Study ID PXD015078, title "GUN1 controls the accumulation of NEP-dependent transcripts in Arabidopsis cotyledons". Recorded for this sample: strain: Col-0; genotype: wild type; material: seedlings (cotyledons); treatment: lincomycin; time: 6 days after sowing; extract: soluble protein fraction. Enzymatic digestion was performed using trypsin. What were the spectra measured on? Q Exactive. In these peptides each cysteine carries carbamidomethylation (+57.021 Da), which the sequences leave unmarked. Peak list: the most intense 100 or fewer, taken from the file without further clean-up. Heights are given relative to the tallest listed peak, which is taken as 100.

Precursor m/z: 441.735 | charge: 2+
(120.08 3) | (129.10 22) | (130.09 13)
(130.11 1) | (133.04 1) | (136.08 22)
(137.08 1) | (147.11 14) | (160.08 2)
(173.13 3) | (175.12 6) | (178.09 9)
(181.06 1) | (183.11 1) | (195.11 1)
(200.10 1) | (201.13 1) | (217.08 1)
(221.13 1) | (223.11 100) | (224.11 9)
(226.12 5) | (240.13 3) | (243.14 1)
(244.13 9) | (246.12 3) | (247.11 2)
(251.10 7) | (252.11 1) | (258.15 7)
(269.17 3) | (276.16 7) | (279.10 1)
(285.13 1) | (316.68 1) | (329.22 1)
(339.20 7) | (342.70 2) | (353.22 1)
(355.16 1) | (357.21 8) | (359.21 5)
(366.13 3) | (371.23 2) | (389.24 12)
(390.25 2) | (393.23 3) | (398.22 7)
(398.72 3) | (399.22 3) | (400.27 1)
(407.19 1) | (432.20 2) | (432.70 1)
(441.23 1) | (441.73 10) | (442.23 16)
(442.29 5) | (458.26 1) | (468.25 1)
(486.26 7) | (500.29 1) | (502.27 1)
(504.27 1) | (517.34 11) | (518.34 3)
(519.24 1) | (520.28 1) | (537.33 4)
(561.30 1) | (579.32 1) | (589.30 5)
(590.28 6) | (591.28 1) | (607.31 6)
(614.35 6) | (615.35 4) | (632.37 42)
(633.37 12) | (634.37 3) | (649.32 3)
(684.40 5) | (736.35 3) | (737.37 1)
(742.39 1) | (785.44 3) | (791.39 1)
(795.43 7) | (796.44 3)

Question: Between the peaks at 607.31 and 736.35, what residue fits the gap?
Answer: For a gap of 129.04, the match is glutamate (E), with residue mass 129.04.

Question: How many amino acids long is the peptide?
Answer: Residue count: 7.

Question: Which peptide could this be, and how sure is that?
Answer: SYDKLEK, probability 99%

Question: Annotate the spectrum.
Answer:
147.11,y_1
276.16,y_2
389.24,y_3
517.34,y_4
632.37,y_5
316.68,y_5 2+
795.43,y_6
398.22,y_6 2+
251.10,b_2
366.13,b_3
607.31,b_5
736.35,b_6
129.10,y_1-H2O
130.09,y_1-NH3
258.15,y_2-H2O
371.23,y_3-H2O
614.35,y_5-H2O
589.30,b_5-H2O
223.11,a_2
579.32,a_5
441.73,precursor 2+
243.14,internal LE
244.13,internal DK
279.10,internal YD
357.21,internal DKL
407.19,internal YDK
486.26,internal DKLE
520.28,internal YDKL
136.08,imm(Y)
130.11,y_1-H2O isotope
137.08,imm(Y) isotope
224.11,a_2 isotope
252.11,b_2 isotope
390.25,y_3 isotope
398.72,y_6 2+ isotope
518.34,y_4 isotope
633.37,y_5 isotope
634.37,y_5 2nd isotope
796.44,y_6 isotope

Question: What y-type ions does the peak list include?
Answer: y1, y2, y3, y4, y5 and y6.

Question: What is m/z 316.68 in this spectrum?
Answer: m/z 316.68 is due to y_5 2+, that is, the last 5 residues (DKLEK), charge 2+.

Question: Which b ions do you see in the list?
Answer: b2, b3, b5 and b6.